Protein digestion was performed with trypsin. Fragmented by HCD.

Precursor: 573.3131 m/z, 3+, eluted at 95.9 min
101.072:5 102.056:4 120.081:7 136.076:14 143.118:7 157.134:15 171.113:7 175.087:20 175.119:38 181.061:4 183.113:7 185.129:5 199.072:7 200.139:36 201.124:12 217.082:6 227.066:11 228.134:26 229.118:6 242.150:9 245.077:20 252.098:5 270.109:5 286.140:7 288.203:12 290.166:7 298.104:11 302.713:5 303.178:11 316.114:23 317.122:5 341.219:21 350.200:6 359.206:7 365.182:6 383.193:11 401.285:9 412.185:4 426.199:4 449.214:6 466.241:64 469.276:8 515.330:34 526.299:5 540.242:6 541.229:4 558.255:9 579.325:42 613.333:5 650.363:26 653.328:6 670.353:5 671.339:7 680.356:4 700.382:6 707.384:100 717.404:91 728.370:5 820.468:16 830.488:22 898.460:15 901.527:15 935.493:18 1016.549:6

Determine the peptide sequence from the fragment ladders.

With m/z 573.3131 and charge 3+, the precursor has a neutral mass of 1716.917 Da.

y series | from C-terminus | start H2O + H+ (19.018):
y1 175.119: +156.101 = R
y2 303.178: +128.059 = Q
y3 466.241: +163.063 = Y
y4 579.325: +113.084 = L/I
y5 650.363: +71.038 = A
y6 707.384: +57.021 = G
y7 820.468: +113.084 = L/I
y8 935.493: +115.025 = D
From the last y ion to the intact peptide (MH+): 782.43 = unidentified residues

Here is the b series, read from the N-terminus and starting from a proton (1.007):
b2 228.134: +227.127 = a gap, perhaps A + R, or L/I + N, or Q + V
b3 341.219: +113.085 = L/I
b4 469.276: +128.057 = Q
b5 526.299: +57.023 = G
b6 613.333: +87.034 = S
b7 670.353: +57.020 = G
b9 898.460: +228.107 = a gap, perhaps D + L/I, or E + V, or M + P

Across the two ladders, b 670.353 to the complement of y 935.493: 113.09 = L/I

The steps fix <227.127>LQGSGLDLGALYQR, where a mass stands for residues that they leave open. Any L could be I.

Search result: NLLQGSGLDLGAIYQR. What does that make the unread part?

- NL: calculated 227.127, observed 227.127
The peptide's calculated mass is 1716.916 Da.

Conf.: confident, 99%
Interpreted peaks: 101.072 imm(Q), 136.076 imm(Y), 143.118 int(GL-CO), 157.134 int(AI-CO), 171.113 int(GL), 175.119 y1, 185.129 int(AI), 200.139 a2, 201.124 int(LD-CO), 228.134 b2, 229.118 int(LD), 242.150 int(LQ), 286.140 int(GLD), 290.166 y4++, 303.178 y2, 341.219 b3, 449.214 y3-NH3, 466.241 y3, 469.276 b4, 526.299 b5, 579.325 y4, 613.333 b6, 650.363 y5, 653.328 b7-NH3, 670.353 b7, 680.356 y13-H2O++, 707.384 y6, 820.468 y7, 898.460 b9, 935.493 y8